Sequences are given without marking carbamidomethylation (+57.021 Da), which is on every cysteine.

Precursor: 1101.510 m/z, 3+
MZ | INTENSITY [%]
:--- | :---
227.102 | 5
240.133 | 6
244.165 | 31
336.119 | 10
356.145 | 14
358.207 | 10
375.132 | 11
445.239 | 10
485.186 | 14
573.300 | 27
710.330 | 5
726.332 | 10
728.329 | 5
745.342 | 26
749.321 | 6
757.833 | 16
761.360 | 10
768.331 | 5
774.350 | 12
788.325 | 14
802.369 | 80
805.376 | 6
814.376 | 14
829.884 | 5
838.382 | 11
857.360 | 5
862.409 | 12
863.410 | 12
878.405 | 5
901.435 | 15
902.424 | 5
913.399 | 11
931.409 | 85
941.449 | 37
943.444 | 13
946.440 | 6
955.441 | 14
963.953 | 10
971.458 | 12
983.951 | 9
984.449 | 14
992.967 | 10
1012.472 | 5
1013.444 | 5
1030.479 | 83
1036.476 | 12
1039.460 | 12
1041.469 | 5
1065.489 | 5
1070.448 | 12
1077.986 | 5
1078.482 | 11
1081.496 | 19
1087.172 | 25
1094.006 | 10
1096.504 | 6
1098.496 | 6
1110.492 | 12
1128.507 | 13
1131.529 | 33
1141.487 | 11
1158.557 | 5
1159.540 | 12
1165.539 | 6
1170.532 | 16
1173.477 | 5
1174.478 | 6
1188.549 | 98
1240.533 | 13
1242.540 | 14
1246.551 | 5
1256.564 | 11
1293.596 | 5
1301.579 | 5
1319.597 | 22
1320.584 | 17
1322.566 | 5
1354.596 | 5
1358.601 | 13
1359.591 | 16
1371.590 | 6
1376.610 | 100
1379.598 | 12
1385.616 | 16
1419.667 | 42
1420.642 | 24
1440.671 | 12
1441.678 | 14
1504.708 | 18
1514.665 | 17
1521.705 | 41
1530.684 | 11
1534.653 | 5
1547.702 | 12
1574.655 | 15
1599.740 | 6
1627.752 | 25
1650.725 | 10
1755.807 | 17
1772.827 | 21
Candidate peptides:
  GSLGSQGAKDEPEEELQK[+43.0058]GMGTVEGGDQSNPK | very strong
Modified residues: carbamylation on K18
Elemental formula: C133H216N40O56S
Monoisotopic mass: 3301.5005 Da
Species: Homo sapiens
Observed mass: 3301.508 Da
Peak assignments: 244.17 = y2; 358.21 = y3; 445.24 = y4; 573.30 = y5; 745.34 = y7; 802.37 = y8; 931.41 = y9; 1131.53 = y11; 1188.55 = y12; 1319.60 = y13; 1376.61 = y14; 1547.70 = y15; 774.35 = y15++; 838.38 = y16++; 901.44 = b10; 1030.48 = b11; 1256.56 = b13; 1385.62 = b14; 1514.67 = b15; 757.83 = b15++; 1627.75 = b16; 814.38 = b16++; 1755.81 = b17; 878.41 = b17++; 963.95 = b18++; 728.33 = y7-NH3; 913.40 = y9-H2O; 1170.53 = y12-H2O; 1301.58 = y13-H2O; 1359.59 = y14-NH3; 1530.68 = y15-NH3; 829.88 = y16-NH3++; 240.13 = b3-H2O; 1012.47 = b11-H2O; 1013.44 = b11-NH3; 1110.49 = b12-NH3; 749.32 = b15-NH3++; 805.38 = b16-H2O++; 955.44 = b18-NH3++; 983.95 = b19-NH3++; 1077.99 = b21-NH3++; 1128.51 = b22-NH3++; 1420.64 = b28-H2O++; 1599.74 = a16; 227.10 = internal EP; 356.15 = internal EPE; 485.19 = internal EPEE; 726.33 = internal PEEELQ; 984.45 = b19-NH3++ 13C; 1078.48 = b21-NH3++ 13C

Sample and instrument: Sampled organism(s): Homo sapiens. Conditions of this sample: strain: LoVo. Digestion protease: trypsin. MS/MS fragmentation: HCD.